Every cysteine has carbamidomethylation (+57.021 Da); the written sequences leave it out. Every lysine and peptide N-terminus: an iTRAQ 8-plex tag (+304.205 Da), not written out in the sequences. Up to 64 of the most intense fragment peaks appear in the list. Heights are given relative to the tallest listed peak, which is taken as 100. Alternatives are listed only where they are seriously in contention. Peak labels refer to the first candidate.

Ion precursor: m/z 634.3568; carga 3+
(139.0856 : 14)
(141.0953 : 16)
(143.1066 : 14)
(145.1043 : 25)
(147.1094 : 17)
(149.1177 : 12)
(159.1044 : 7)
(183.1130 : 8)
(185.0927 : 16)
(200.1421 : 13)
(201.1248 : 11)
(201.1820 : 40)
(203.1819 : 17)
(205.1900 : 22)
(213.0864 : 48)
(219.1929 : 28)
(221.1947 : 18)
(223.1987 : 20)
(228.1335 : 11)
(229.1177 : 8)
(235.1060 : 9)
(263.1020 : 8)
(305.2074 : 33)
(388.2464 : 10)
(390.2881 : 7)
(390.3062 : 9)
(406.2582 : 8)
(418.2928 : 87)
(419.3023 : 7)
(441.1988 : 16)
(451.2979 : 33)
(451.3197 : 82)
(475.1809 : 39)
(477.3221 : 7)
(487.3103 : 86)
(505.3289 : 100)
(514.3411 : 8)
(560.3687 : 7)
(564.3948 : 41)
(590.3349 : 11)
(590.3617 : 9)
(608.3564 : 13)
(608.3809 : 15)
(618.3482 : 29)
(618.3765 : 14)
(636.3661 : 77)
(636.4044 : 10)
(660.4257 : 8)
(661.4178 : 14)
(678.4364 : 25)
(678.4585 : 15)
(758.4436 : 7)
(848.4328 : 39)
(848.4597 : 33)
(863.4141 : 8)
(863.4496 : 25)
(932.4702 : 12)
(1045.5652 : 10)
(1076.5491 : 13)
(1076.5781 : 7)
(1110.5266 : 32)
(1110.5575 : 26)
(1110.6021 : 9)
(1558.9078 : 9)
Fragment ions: 451.3197 -> y1 +K; 564.3948 -> y2 +L; 678.4364 -> y3 +N; 418.2928 -> b1 +I; 505.3289 -> b2 +S; 636.3661 -> b3 +M; 848.4597 -> b5 +PD; 1110.5575 -> b7 +FD; 661.4178 -> y3-NH3; 487.3103 -> b2-H2O; 618.3482 -> b3-H2O; 390.3062 -> a1; 608.3809 -> a3; 185.0927 -> int(PD-CO); 201.1248 -> int(DL-CO); 213.0864 -> int(PD); 228.1335 -> int(LN); 229.1177 -> int(DL); 235.1060 -> int(DF-CO); 263.1020 -> int(DF); 475.1809 -> int(PDFD)
Rank 1: ISMPDFDLNLK (very low); LSMPDFDLNLK (very low)
These differ only by I and L, which have the same mass.
Neutral mass: 1900.049 Da

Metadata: The sample material stems from Felis catus. The sample: time: 7 days post-infection. Digestion protease: trypsin. Data acquired on TripleTOF 5600.